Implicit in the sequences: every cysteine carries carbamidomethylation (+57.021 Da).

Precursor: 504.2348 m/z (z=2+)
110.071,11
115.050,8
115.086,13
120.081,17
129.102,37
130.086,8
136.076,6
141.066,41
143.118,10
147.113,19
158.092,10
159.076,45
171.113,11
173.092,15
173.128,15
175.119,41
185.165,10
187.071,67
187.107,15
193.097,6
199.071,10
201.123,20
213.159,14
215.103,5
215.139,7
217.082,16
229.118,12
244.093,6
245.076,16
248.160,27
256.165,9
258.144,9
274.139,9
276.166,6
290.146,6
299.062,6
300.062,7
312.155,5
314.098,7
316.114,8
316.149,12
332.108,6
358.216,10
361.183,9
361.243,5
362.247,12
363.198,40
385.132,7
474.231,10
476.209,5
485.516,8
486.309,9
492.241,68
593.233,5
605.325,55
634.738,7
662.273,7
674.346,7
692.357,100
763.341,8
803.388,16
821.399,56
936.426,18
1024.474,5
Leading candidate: ADESLESTR
How sure: 99%
Competing matches: none in contention
Modified residues: none
Chemical formula: C39H66N12O19
Calculated mass: 1006.4567 Da
Precursor error: -1.7 ppm
Share of listed intensity explained: 59%
Backbone bonds with an ion: 8 of 8
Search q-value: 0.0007
Protein match: Synaptosomal-associated protein 25 (SNAP25, Q17QQ3)
Location: 22-30
Species: Bos taurus
Observed mass: 1006.455 Da
Specificity: one end was not made by the enzyme
Marked peaks: 158.092 = y1-NH3, 159.076 = a2, 173.128 = SL-CO internal, 175.119 = y1, 187.071 = b2, 199.071 = ES-H2O internal, 201.123 = SL internal, 217.082 = ES internal, 245.076 = DE internal, 276.166 = y2, 314.098 = DES-H2O internal, 316.114 = b3, 332.108 = DES internal, 363.198 = y3, 385.132 = b4-H2O, 474.231 = y4-H2O, 492.241 = y4, 605.325 = y5, 674.346 = y6-H2O, 692.357 = y6, 803.388 = y7-H2O, 821.399 = y7, 936.426 = y8

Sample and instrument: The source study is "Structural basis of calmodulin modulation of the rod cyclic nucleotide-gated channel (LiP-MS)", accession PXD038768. Organism: Bos taurus. Limited proteolysis coupled to mass spectrometry (LiP-MS) was used to map structural changes in the rod cyclic nucleotide-gated channel when it binds calmodulin, directly in native bovine rod outer segment membranes. Membrane suspensions were incubated with increasing amounts of calmodulin (0-3 ug) and briefly digested with proteinase K (LiP), or mock-treated with water as trypsin-only controls, in quadruplicates. Sample conditions: material: rod outer segment membranes. The digest was prepared with trypsin. Run on Orbitrap Exploris 480, fragmented with HCD.